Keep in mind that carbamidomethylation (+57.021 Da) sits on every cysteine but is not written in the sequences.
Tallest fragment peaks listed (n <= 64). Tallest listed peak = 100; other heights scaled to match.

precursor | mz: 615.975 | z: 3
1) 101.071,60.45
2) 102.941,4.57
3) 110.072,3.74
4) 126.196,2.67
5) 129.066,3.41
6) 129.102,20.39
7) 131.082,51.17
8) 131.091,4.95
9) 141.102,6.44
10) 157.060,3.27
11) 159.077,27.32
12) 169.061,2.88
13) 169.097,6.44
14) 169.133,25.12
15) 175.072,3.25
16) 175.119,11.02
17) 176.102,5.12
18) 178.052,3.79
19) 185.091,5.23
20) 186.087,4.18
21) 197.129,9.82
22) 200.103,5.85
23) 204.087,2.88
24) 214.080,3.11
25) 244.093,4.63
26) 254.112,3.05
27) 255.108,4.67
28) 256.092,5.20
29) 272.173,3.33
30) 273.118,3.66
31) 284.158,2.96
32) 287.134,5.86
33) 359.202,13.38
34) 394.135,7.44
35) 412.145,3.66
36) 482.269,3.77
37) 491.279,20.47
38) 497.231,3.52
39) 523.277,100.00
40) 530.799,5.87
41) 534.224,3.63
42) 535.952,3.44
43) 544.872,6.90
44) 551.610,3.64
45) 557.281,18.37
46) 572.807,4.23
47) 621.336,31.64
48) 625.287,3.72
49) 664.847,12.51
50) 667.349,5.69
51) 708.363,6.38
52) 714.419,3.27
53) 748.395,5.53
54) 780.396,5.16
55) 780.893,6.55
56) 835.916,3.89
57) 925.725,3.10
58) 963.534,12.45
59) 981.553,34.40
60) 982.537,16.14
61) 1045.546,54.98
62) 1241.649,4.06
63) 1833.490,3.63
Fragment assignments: 101.071 = immonium Q | 131.082 = a2 | 157.060 = internal SS-H2O | 159.077 = b2 | 169.133 = internal PV-CO | 175.072 = internal SS | 175.119 = y1 | 185.091 = internal SP | 186.087 = internal QG | 197.129 = internal PV | 200.103 = internal AQ | 255.108 = internal QGS-H2O | 272.173 = y2 | 273.118 = internal QGS | 284.158 = internal SPV | 287.134 = b3 | 359.202 = y3 | 491.279 = y9-CH4SO²⁺ | 523.277 = y9²⁺ | 572.807 = y10²⁺ | 621.336 = y11²⁺ | 664.847 = y12²⁺ | 708.363 = y13²⁺ | 714.419 = y6 | 748.395 = y15-CH4SO²⁺ | 780.396 = y15²⁺ | 780.893 = y15²⁺ isotope | 835.916 = y16-NH3²⁺ | 1045.546 = y9 | 1241.649 = y11
Proposed peptide: SAQGSSSPVPSM[Oxidation]VQKSPR, probability 99%
Modifications: oxidation on M12; Molecular formula: C75H128N24O28S; Calculated mass: 1844.9051 Da; Intensity explained: 69%; Protein: Nuclear pore complex protein Nup214 (NUP214, P35658); Location: 651-668; Observed mass: 1844.903 Da; Stretches of unproven order: S1-A2, G4-S5, P10-M12, V13-K15

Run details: Sample origin: Homo sapiens. Sample details: material: ejaculated spermatozoa. Proteolysis was carried out with trypsin. Fragmentation: HCD.